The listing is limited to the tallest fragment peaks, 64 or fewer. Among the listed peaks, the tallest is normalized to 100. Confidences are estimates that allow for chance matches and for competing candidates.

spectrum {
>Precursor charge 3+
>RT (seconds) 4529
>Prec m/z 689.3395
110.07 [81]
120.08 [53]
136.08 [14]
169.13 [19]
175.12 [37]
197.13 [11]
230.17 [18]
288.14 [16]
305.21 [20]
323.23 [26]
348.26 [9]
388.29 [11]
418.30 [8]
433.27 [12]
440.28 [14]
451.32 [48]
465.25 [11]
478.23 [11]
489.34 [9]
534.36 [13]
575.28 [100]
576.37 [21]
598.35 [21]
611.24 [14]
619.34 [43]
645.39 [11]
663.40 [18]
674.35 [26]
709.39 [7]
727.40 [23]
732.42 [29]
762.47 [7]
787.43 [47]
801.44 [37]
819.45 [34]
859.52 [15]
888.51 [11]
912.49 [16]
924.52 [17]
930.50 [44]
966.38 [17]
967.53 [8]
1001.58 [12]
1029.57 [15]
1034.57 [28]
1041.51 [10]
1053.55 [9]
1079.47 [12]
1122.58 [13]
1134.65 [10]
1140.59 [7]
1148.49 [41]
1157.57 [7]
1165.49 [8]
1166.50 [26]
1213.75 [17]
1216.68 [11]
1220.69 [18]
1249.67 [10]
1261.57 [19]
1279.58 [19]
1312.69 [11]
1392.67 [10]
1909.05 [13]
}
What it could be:
  SGVDDHPEELSLLVPTSDR - 99%
Mods: none
Share of listed intensity explained: 36%
Cleavages seen: 9 of 18
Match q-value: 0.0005
Stretches of unproven order: S1-H6, P7-E9, T16-D18
Fragment annotation: y1+ at 175.12, y4+ at 478.23, y5+ at 575.28, y5++ at 288.14, y6+ at 674.35, y7+ at 787.43, b6+ at 611.24, b9+ at 966.38, b10+ at 1079.47, b11+ at 1166.50, b12+ at 1279.58, b13+ at 1392.67, b11-H2O+ at 1148.49, b12-H2O+ at 1261.57, H immonium at 110.07

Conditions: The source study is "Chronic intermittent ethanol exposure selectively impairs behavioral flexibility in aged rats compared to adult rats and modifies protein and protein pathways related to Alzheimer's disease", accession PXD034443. Material from Rattus norvegicus was analysed. Young adult (8 weeks) and aged (70 weeks) rats received ethanol or water by gavage every other day ten times, then were tested for spatial memory and behavioral flexibility. Hippocampal proteomes and phosphoproteomes were compared between ethanol- and water-treated rats within each age group using TMTpro multiplexing, with one plex per age group fractionated into many runs. Sample conditions: material: hippocampus; time: young adult (8 weeks old at start); tmt mix: ethanol gavage and water gavage rats; fraction: 2. Protein digestion was performed with trypsin. Instrument used: Q Exactive HF.